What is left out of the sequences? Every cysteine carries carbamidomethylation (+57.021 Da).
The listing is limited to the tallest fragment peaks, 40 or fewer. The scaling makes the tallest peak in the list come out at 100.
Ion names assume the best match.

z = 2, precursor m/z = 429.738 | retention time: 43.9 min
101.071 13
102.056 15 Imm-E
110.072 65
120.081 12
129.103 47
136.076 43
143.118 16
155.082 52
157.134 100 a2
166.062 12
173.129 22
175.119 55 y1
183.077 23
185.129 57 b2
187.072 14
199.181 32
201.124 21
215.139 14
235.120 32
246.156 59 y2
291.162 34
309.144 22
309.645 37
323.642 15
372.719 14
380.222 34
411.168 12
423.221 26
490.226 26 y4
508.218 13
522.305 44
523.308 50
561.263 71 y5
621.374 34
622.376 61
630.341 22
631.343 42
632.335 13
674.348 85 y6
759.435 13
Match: ALLAEDAR
ID confidence: high, 99%
Mods: none | Chemical formula: C36H63N11O13 | Explained intensity: 34% | From protein: FAST kinase domain-containing protein 4 (Tbrg4, Q91YM4) | Protein's organism: Mus musculus | Observed mass: 857.461 Da

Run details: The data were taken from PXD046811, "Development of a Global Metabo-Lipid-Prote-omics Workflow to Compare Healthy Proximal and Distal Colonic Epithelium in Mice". The sample was taken from Mus musculus. Digestion of the proteins employed trypsin. The spectra come from Q Exactive HF-X, and fragmentation was by HCD.